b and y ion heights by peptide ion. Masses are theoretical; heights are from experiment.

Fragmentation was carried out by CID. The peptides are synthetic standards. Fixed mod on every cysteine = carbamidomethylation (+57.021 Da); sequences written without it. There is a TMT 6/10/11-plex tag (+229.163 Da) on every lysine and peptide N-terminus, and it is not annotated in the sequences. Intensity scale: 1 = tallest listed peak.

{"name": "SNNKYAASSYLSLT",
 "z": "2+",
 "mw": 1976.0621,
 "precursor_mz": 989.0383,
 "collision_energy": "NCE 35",
 "peaks": [[545.288, 0.010, "b3"], [604.345, 0.110, "b7++"], [647.861, 0.120, "b8++"], [683.361, 0.020, "y6"], [691.377, 0.250, "b9++"], [772.909, 0.550, "b10++"], [773.919, 0.120, "y12++"], [829.451, 0.890, "b11++"], [830.941, 0.180, "y13++"], [872.967, 1.000, "b12++"], [902.546, 0.050, "b4"], [912.467, 0.030, "y9"], [929.509, 0.290, "b13++"], [1065.609, 0.040, "b5"], [1136.646, 0.060, "b6"], [1207.684, 0.050, "b7"], [1294.716, 0.020, "b8"], [1381.748, 0.010, "b9"], [1544.811, 0.010, "b10"], [1546.831, 0.010, "y12"]]}

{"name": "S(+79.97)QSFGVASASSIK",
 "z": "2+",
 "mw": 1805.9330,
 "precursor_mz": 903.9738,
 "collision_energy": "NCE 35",
 "peaks": [[376.276, 1.000, "y1"], [397.169, 0.190, "b1"], [446.769, 0.020, "y7++"], [489.360, 0.220, "y2"], [496.303, 0.050, "y8++"], [525.227, 0.040, "b2"], [576.392, 0.270, "y3"], [612.259, 0.060, "b3"], [641.864, 0.030, "y11++"], [663.424, 0.430, "y4"], [734.461, 0.330, "y5"], [759.328, 0.140, "b4"], [816.349, 0.230, "b5"], [821.493, 0.800, "y6"], [892.530, 0.510, "y7"], [915.417, 0.340, "b6"], [986.455, 0.420, "b7"], [991.599, 0.180, "y8"], [1048.620, 0.830, "y9"], [1073.487, 0.050, "b8"], [1144.524, 0.070, "b9"], [1195.688, 0.420, "y10"], [1231.556, 0.020, "b10"], [1282.720, 0.390, "y11"], [1318.588, 0.020, "b11"], [1410.779, 0.320, "y12"], [1431.672, 0.330, "b12"]]}

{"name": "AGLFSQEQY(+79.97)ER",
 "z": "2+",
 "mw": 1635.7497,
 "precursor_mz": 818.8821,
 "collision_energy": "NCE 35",
 "peaks": [[301.207, 0.260, "b1"], [304.162, 0.040, "y2"], [358.229, 0.500, "b2"], [402.650, 0.010, "y5++"], [466.679, 0.020, "y6++"], [471.313, 0.850, "b3"], [547.191, 0.160, "y3"], [583.729, 0.020, "y8++"], [618.381, 0.940, "b4"], [640.271, 0.050, "y9++"], [668.782, 0.020, "y10++"], [675.250, 0.290, "y4"], [705.413, 0.400, "b5"], [804.292, 0.110, "y5"], [833.472, 0.430, "b6"], [932.351, 0.020, "y6"], [962.514, 1.000, "b7"], [1019.383, 0.850, "y7"], [1090.573, 0.490, "b8"], [1166.451, 0.630, "y8"], [1279.535, 0.160, "y9"], [1333.603, 0.120, "b9"], [1336.557, 0.500, "y10"], [1462.645, 0.490, "b10"]]}

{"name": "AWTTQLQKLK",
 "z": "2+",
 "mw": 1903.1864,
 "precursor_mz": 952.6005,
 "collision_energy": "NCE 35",
 "peaks": [[301.207, 0.080, "b1"], [376.276, 0.450, "y1"], [487.287, 0.230, "b2"], [489.360, 0.280, "y2"], [544.384, 0.080, "y5++"], [588.334, 0.180, "b3"], [608.413, 0.100, "y6++"], [658.937, 0.250, "y7++"], [689.382, 0.120, "b4"], [708.424, 0.170, "b8++"], [709.461, 0.160, "y8++"], [764.966, 0.220, "b9++"], [802.500, 0.420, "y9++"], [817.441, 0.340, "b5"], [846.618, 0.290, "y3"], [930.525, 1.000, "b6"], [974.676, 0.270, "y4"], [1058.583, 0.190, "b7"], [1087.760, 0.410, "y5"], [1215.819, 0.150, "y6"], [1316.867, 0.400, "y7"], [1415.841, 0.390, "b8"], [1417.914, 0.340, "y8"], [1528.925, 0.590, "b9"], [1603.994, 0.340, "y9"]]}